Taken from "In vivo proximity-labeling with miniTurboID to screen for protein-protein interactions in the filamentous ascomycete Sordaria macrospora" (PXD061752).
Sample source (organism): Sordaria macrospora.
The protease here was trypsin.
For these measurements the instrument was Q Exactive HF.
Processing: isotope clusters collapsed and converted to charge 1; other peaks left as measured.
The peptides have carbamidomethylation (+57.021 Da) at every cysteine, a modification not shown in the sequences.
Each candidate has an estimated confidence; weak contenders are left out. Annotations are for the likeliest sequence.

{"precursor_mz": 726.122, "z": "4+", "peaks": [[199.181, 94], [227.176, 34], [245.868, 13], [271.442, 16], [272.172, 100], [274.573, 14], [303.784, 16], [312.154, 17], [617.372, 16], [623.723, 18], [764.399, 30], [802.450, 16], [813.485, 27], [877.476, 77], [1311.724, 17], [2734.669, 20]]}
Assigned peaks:
y_5: 617.37
y_6: 764.40
y_7: 877.48
b_2: 227.18
y_7-CH4SO: 813.49
a_2: 199.18
Possible sequences:
  LLYDTLQNILM[Oxidation]GYDNQIIM[Oxidation]QQTLK [60%]
Measured neutral mass: 2900.459 Da